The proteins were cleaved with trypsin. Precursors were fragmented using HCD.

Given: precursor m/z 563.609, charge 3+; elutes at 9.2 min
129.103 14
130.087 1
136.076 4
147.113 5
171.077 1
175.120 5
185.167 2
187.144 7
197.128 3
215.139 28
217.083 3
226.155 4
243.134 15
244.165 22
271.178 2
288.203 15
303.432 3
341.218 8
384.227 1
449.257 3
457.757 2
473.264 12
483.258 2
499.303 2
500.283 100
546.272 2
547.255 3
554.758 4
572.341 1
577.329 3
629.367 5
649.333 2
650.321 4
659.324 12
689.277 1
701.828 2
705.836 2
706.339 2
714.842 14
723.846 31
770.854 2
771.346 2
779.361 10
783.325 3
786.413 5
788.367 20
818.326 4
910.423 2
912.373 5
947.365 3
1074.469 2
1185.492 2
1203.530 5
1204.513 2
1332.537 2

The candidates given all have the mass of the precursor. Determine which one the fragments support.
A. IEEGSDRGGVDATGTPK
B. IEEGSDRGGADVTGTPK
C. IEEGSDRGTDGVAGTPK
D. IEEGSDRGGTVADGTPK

The answer is IEEGSDRGTDGVAGTPK, option C.

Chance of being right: 99%
Assigned peaks: 129.103: y1-H2O; 130.087: y1-NH3; 147.113: y1; 215.139: a2; 217.083: TD internal; 226.155: y2-H2O; 243.134: b2; 244.165: y2; 384.227: y4-H2O; 572.341: y6; 629.367: y7; 650.321: y14-H2O++; 659.324: y14++; 714.842: y15-H2O++; 723.846: y15++; 779.361: y16-H2O++; 788.367: y16++